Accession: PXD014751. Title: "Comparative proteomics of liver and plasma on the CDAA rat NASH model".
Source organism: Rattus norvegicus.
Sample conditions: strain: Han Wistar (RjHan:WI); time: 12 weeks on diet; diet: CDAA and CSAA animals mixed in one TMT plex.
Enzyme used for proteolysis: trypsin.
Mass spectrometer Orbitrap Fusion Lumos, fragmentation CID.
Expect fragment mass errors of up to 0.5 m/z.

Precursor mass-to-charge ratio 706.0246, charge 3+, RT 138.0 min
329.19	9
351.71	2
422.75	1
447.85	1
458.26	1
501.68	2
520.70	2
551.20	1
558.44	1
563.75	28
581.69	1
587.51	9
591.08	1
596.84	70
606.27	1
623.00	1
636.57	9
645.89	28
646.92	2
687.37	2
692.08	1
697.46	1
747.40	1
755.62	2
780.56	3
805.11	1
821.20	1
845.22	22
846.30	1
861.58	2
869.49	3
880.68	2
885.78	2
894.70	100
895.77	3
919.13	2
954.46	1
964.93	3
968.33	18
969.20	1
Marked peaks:
| m/z | ion |
|---|---|
| 329.19 | y2 +FY |
| 587.51 | b1 +[+229.1629]-K[+229.1629] |
| 687.37 | b7++ |
| 780.56 | b9++ +GE |
| 845.22 | b10++ +E |
| 563.75 | b10+++ |
| 894.70 | b11++ +V |
| 596.84 | b11+++ |
| 968.33 | b12++ +F |
| 645.89 | b12+++ |
Candidates, best first:
#1 [+229.1629]-K[+229.1629]DYHIEEGEEVFY [almost certain, 99%]
Elemental formula: C92[13C]8H144N18[15N]2O30
Intensity explained: 84%
Bond coverage: 6 of 12
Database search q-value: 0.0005
Cleavage: one end was not made by the enzyme
Order not fixed by the main ion series: D2-E7, G8-E9